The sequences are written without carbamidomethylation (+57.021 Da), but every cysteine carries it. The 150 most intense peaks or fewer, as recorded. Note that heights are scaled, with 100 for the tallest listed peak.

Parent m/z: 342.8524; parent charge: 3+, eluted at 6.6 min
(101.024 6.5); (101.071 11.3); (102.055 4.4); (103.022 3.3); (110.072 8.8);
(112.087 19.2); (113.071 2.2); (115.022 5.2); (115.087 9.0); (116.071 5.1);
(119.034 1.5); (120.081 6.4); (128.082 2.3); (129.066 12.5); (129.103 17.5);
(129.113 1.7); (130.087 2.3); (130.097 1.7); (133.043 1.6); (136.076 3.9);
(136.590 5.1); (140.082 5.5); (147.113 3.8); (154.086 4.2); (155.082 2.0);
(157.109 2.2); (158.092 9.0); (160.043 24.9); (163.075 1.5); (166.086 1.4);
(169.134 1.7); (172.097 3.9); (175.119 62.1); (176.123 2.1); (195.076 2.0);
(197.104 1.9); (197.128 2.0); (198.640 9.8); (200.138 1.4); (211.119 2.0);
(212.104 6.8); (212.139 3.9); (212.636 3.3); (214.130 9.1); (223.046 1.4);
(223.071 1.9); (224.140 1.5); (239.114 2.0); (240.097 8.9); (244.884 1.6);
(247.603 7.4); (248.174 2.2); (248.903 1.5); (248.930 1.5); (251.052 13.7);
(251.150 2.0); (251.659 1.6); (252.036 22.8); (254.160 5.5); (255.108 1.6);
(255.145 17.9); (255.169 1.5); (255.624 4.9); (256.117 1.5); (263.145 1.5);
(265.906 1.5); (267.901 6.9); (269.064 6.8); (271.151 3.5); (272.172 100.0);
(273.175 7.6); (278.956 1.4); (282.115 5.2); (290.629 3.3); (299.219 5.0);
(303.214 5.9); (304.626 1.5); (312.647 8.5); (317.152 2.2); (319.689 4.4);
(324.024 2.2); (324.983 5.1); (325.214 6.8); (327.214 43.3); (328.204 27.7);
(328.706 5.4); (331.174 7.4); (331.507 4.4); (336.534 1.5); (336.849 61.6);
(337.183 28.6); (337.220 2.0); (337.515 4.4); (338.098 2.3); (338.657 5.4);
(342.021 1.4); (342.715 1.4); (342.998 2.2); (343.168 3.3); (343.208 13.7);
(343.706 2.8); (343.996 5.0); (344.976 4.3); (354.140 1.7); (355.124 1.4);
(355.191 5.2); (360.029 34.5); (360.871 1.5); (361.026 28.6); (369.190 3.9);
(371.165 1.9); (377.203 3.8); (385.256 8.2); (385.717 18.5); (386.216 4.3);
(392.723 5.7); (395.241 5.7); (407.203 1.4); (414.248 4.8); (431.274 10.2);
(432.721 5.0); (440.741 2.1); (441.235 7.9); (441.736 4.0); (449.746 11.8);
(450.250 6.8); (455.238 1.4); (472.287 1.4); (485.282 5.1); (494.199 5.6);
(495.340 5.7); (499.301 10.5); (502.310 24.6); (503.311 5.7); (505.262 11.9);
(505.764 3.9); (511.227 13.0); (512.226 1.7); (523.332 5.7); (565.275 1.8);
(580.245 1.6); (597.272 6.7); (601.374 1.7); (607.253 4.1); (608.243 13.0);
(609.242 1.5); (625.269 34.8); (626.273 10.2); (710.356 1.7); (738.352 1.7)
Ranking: {"QQDRNIPR": "99%"}
Modified residues: none
Molecular formula: C41H71N17O14
Precursor mass error: -1.2 ppm
Intensity explained: 47%
Bonds covered: 7 of 7
Source protein: DnaJ homolog subfamily B member 11 (DNAJB11, Q9UBS4)
Location: 123-130
Organism: Homo sapiens
Precursor neutral mass: 1025.535 Da
Residues whose order the peaks leave open: none
Assignments: 272.172 is y2 | 175.119 is y1 | 336.849 is p-H2O+++ | 625.269 is b5-NH3 | 337.183 is p-H2O+++ M+1 | 328.204 is y5++ | 112.087 is imm. R-NH3 | 385.717 is y6++ | 255.145 is y2-NH3 | 511.227 is b4-NH3 | 449.746 is y7++ | 101.071 is a1 | 499.301 is y4 | 626.273 is b5-NH3 M+1 | 158.092 is y1-NH3 | 240.097 is b2-NH3 | 312.647 is b5-H2O++ | 385.256 is y3 | 441.235 is y7-NH3++ | 273.175 is y2 M+1 | 450.250 is y7++ M+1 | 254.160 is y2-H2O | 328.706 is y5++ M+1 | 136.590 is y2++ | 255.624 is b4-H2O++ | 319.689 is y5-NH3++ | 337.515 is p-H2O+++ M+2 | 386.216 is y6++ M+1 | 441.736 is y7-NH3++ M+1 | 369.190 is b6-H2O++ | 377.203 is y6-NH3++ | 271.151 is internal-RN | 157.109 is y1-H2O | 440.741 is y7-H2O++ | 176.123 is y1 M+1 | 239.114 is b2-H2O | 354.140 is b3-H2O | 738.352 is b6-NH3 | 512.226 is b4-NH3 M+1 | 129.113 is imm. R | 256.117 is b4-NH3++ | 355.124 is b3-NH3

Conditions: Organism: Homo sapiens. Experimental condition: material: ejaculated spermatozoa. Protein digestion was performed with trypsin. Fragmentation | HCD.